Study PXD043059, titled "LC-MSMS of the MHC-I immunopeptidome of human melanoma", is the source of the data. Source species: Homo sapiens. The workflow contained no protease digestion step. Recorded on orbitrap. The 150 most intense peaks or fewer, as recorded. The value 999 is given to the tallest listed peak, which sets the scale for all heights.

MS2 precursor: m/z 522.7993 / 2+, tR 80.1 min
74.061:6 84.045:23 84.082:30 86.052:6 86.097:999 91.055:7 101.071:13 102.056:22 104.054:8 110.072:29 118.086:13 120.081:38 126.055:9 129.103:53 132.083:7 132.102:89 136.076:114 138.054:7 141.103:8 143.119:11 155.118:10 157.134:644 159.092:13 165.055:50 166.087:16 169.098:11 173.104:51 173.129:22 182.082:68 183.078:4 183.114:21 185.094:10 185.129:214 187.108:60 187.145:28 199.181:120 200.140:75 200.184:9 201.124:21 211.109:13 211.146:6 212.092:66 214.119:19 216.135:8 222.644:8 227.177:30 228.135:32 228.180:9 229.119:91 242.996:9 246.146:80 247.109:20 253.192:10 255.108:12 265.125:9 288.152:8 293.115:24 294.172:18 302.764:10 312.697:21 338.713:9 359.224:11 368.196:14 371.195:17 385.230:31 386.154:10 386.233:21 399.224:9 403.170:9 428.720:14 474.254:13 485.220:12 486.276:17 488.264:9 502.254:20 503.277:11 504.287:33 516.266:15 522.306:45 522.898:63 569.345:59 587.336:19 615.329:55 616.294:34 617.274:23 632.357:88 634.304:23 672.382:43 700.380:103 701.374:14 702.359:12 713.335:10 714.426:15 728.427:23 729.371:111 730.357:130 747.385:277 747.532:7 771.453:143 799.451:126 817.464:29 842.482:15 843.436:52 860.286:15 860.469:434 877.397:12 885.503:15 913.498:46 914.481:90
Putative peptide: ALIDRMVNL, probability 99%
Molecular formula: C45H81N13O13S; Share of listed intensity explained: 69%; Cleavages seen: 7 of 8; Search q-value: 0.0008; Measured neutral mass: 1043.584 Da; Residues whose order the peaks leave open: A1-L2
Ions assigned: immonium L/I = 86.097 | immonium M = 104.054 | y_1 = 132.102 | a_2 = 157.134 | b_2 = 185.129 | LI-CO internal = 199.181 | LI-CO internal M+1 = 200.184 | VN internal = 214.119 | LI internal = 227.177 | y_2-H2O = 228.135 | LI internal M+1 = 228.180 | y_2-NH3 = 229.119 | y_2 = 246.146 | RM internal = 288.152 | IDRM internal = 516.266 | b_5 = 569.345 | y_5-NH3 = 615.329 | y_5 = 632.357 | b_6 = 700.380 | y_6-H2O = 729.371 | y_6-NH3 = 730.357 | y_6 = 747.385 | a_7 = 771.453 | b_7 = 799.451 | y_7-NH3 = 843.436 | y_7 = 860.469 | a_8 = 885.503 | b_8 = 913.498